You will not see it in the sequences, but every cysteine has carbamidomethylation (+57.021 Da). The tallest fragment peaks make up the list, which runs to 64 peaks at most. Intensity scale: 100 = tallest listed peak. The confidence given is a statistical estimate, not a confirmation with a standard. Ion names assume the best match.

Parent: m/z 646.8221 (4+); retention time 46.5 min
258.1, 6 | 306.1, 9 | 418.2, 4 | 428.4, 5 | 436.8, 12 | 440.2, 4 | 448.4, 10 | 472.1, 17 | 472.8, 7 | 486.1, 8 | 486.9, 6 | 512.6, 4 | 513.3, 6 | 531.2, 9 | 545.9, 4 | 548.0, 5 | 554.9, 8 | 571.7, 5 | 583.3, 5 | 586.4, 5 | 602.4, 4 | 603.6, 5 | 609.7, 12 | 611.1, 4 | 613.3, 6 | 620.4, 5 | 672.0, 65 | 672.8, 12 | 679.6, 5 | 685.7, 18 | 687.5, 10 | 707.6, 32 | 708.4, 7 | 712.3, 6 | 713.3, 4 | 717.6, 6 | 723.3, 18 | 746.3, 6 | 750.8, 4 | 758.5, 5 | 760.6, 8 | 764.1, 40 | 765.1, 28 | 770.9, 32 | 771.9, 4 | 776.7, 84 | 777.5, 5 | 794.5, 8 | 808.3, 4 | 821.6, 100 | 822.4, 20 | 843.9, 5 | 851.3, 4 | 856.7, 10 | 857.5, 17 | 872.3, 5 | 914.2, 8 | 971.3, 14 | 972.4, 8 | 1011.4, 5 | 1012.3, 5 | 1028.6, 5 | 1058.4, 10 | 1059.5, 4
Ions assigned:
- 258.1: b2
- 306.1: y2
- 436.8: b7^2
- 448.4: y11^3
- 472.1: b8^2 or y12^3
- 513.3: b4-H2O
- 531.2: b4
- 554.9: y9^2
- 609.7: y16^3
- 672.0: y11^2
- 685.7: y18^3
- 707.6: y12^2
- 723.3: y19^3
- 746.3: y6
- 758.5: b6
- 764.1: y13^2
- 776.7: y20^3
- 821.6: y14^2
- 856.7: y15^2
- 872.3: b7
- 971.3: y8 or y17^2
- 1058.4: b9
- 1059.5: b9 13C
Likeliest peptide: T[+27.9949]KCLLNNADLAPHHPKDPVEMR (prob. 0.35); alternatively [+27.9949]-TKCLLNNADLAPHHPKDPVEMR (prob. 0.35); alternatively TK[+27.9949]CLLNNADLAPHHPKDPVEMR (prob. 0.20)
These differ only in where the modification sits.
Precursor neutral mass: 2583.259 Da

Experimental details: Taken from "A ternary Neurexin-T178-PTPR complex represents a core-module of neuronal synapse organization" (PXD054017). The study covers Mus musculus and Rattus norvegicus. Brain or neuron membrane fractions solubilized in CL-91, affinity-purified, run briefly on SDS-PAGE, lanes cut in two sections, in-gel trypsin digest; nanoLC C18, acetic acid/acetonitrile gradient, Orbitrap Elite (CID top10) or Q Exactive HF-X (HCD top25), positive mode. Peptides were generated by digestion with trypsin. Peptide fragmentation: CID. Fragment m/z values are accurate only to about 0.5.